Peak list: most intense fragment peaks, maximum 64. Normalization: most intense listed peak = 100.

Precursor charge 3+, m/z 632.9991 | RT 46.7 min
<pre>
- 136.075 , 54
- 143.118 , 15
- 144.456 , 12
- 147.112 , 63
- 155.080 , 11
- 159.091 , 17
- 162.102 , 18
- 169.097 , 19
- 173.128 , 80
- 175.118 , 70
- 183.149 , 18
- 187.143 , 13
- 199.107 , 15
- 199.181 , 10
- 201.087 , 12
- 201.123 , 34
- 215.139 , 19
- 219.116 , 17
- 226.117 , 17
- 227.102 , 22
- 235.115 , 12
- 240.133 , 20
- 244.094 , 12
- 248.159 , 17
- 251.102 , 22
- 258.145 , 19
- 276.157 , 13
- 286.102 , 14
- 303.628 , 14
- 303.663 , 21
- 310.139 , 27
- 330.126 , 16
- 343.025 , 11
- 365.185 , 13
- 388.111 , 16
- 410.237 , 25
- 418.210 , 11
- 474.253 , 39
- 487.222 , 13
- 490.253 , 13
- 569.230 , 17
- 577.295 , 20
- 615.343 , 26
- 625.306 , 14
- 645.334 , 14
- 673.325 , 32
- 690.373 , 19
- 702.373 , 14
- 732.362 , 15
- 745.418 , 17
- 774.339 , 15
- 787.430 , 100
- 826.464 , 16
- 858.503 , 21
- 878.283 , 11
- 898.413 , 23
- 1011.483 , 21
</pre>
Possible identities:
1. SLTEGHC[Carbamidomethyl]LIVPLQHHR (0.99)
Formula: C82H133N27O23S | Precursor error: -1.8 ppm | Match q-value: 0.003 | Taxon: Homo sapiens | Neutral mass: 1895.975 Da | Order not shown by the fragments: S1-L2, T3-H6, C7-L8, Q13-H15
Explained peaks: 175.12 is y(1), 577.30 is y(4), 690.37 is y(5), 787.43 is y(6), 201.12 is b(2), 625.31 is b(6), 898.41 is b(8), 1011.48 is b(9), 173.13 is a(2)

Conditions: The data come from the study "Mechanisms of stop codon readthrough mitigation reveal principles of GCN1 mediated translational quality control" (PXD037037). Organisms in this study: Caenorhabditis elegans and Homo sapiens. Peptides were produced with trypsin as the protease. Instrument = Q Exactive HF; fragmentation = HCD.